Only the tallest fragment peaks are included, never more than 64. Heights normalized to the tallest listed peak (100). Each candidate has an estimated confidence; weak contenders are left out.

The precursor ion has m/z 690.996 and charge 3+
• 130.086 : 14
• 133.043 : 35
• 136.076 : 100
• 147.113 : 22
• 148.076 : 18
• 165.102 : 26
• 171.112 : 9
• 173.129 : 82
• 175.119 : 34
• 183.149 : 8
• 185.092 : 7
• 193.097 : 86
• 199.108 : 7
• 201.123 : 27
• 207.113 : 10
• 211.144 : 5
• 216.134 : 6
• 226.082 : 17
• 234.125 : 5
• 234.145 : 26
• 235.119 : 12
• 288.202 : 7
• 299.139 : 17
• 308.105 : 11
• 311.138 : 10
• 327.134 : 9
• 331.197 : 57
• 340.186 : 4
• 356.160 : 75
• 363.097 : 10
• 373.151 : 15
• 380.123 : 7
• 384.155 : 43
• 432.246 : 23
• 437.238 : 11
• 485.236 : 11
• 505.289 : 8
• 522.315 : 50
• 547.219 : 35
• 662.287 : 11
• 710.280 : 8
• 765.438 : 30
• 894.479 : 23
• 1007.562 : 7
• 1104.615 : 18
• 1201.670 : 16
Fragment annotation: y1 = 175.119 | y2 = 288.202 | y4 = 522.315 | y7 = 765.438 | y8 = 894.479 | y9 = 1007.562 | y10 = 1104.615 | y11 = 1201.670 | b2 = 201.123 | b6 = 710.280 | y4-17 = 505.289 | a2 = 173.129 | internal-PLE = 340.186 | internal-C[Carbamidomethyl]SD = 363.097 | internal-PPLE = 437.238 | Imm-C(cam) = 133.043
Top candidate: SIFC[Carbamidomethyl]SDC[Carbamidomethyl]PPLEGSVPHLR
Probability correct: 0.99
Next best: n/a
Modified residues: carbamidomethylation on C4 and carbamidomethylation on C7; Elemental formula: C89H139N25O28S2; Theoretical neutral mass: 2069.9663 Da; Intensity explained: 35%; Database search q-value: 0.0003; Protein: Sushi, von Willebrand factor type A, EGF and pentraxin domain-containing protein 1 (SVEP1, F6Z058); Location: 1624-1641

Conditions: The analysed material came from Equus caballus. Conditions of this sample: material: synovial fluid; health: osteoarthritis; extract: ProteoMiner low-abundance protein enrichment, on-bead tryptic digest. The enzyme used for digestion was trypsin. Measurements were performed with Q Exactive as the instrument.